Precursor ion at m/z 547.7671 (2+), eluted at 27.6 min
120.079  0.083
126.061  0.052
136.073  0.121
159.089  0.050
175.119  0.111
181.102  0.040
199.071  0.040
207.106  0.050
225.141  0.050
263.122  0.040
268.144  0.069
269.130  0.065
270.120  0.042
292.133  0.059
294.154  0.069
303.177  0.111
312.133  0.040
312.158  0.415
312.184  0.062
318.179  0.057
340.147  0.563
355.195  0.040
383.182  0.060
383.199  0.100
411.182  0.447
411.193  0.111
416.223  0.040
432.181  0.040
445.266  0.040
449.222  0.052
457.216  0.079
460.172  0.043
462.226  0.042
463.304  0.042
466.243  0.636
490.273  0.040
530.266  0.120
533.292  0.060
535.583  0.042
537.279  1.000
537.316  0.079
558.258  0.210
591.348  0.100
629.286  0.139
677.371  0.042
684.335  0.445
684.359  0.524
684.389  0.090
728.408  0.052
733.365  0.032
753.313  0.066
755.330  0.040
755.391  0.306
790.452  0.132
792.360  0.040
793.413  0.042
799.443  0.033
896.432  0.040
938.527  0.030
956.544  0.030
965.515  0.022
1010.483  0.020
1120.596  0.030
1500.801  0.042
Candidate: (pyro)-QDIAFAYQR
Confidence: 0.99
Modified residues: cyclisation to pyroglutamate on the N-terminus | Elemental formula: C50H71N13O15 | Calculated mass: 1093.5193 Da | Error: +0.4 ppm | Backbone bonds with an ion: 6 of 8 | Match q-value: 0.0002 | Source protein: Annexin A2 (Anxa2, P07356) | Protein positions: 69-77 | Organism: Mus musculus | Neutral mass: 1093.520 Da | Stretches of unproven order: Q1-I3
Peak identities: y4 = 537.279; y3 = 466.243; b3 = 340.147; y5 = 684.335; a3 = 312.158; y6 = 755.391; b5 = 558.258; b6 = 629.286; Imm-Y = 136.073; y1 = 175.119; y2 = 303.177; b4 = 411.193; Imm-F = 120.079; y3-NH3 = 449.222; a2 = 199.071; b7 = 792.360

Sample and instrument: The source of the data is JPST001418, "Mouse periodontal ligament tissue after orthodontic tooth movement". In terms of species, the sample is from Mus musculus. The study profiles the extracellular matrix proteome of mouse molar periodontal ligament and how it changes under mechanical loading. Orthodontic tooth movement was induced with a coil spring for 14 days, the contralateral molar served as control, and the mesial (compression) and distal (tension) sides of the ligament were laser-microdissected and analysed separately. The sample: strain: C57BL/6J; material: periodontal ligament, distal side (tension); treatment: orthodontic tooth movement (Ni-Ti coil spring, 25 gf); time: 14 days. Digestion enzyme: trypsin. What were the spectra measured on? TripleTOF 5600.